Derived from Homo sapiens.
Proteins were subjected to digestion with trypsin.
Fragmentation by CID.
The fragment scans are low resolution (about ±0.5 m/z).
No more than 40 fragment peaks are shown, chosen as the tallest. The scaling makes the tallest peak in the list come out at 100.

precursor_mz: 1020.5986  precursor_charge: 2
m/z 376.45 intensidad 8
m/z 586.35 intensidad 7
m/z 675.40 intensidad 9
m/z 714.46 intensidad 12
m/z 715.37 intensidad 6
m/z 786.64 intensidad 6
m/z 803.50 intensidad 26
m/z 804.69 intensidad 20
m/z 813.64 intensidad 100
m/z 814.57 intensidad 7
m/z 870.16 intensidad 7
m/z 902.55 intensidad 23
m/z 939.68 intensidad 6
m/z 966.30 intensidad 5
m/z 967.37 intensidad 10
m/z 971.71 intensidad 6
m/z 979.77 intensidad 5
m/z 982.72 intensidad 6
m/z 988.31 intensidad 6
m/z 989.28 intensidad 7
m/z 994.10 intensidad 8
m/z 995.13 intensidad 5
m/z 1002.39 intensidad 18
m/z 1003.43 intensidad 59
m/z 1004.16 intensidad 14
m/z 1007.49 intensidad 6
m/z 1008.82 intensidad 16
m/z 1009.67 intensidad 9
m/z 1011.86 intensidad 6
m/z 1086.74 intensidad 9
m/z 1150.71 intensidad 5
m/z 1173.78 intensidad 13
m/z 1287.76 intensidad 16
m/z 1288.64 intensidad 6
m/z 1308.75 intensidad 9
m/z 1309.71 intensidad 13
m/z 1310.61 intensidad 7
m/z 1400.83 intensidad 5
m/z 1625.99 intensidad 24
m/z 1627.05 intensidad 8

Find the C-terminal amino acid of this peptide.
It is lysine (K).

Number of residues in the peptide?
17 residues in total.

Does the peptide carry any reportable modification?
Yes, report a TMT 6/10/11-plex tag on K17.

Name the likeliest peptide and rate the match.
ISTLPQLNSALVQDLAK[TMT6plex] (99%)

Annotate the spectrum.
y1 at 376.45; y4 at 675.40; y5 at 803.50; y13(2+) at 813.64; y14(2+) at 870.16; y6 at 902.55; b10-H2O at 1007.49; p-H2O(2+) at 1011.86; y8 at 1086.74; y9 at 1173.78; y10 at 1287.76; y10 M+1 at 1288.64; y11 at 1400.83; y13 at 1625.99; y13 M+1 at 1627.05

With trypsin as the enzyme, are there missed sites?
No missed cleavages.

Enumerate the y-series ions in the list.
y1, y4, y5, y6, y8, y9, y10, y11, y13 and y14.

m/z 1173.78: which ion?
Peak at m/z 1173.78, assigned y9: the last 9 residues (SALVQDLAK), charge 1+.

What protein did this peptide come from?
G2/mitotic-specific cyclin-B1 (CCNB1, P14635), residues 412 to 428.